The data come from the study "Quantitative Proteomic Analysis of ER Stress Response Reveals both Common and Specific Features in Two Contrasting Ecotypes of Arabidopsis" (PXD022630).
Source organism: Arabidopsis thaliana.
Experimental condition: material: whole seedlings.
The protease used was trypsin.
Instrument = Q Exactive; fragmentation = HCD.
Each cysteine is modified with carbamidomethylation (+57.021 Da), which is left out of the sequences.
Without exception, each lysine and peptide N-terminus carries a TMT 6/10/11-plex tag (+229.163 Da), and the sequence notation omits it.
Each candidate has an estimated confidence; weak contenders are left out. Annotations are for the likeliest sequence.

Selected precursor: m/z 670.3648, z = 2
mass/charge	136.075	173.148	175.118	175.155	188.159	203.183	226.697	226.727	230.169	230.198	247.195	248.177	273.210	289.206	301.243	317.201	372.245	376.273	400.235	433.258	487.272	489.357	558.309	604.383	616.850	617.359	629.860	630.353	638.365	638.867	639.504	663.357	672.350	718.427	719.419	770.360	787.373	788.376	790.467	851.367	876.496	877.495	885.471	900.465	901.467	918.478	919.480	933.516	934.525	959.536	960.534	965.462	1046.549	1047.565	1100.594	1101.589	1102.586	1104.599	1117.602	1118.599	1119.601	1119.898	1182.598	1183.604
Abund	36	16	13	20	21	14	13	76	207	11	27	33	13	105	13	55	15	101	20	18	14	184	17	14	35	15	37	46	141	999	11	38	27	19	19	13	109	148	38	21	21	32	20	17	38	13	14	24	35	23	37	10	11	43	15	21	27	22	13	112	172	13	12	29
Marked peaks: 376.273 is y1 +K | 489.357 is y2 +I | 604.383 is y3 +D | 718.427 is y4 +N | 876.496 is y6 +SA | 317.201 is b1 +S | 851.367 is b6 | 959.536 is y7-CH4SO | 400.235 is b2-CH4SO | 487.272 is b3-CH4SO | 558.309 is b4-CH4SO | 672.350 is b5-CH4SO | 787.373 is b6-CH4SO | 900.465 is b7-CH4SO | 289.206 is a1 | 638.365 is precursor-CH4SO++ | 230.169 is cleaved tag
Possible sequences:
  SM[+15.9949]SANDIK	fairly confident, 90%
PTMs: oxidation on M2
Chemical formula: C50[13C]8H100N12[15N]2O19S
Calculated monoisotopic mass: 1338.7219 Da
Share of listed intensity explained: 31%
Bond coverage: 6 of 7
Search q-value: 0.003
Observed mass: 1338.715 Da
Cleavage: one end was not made by the enzyme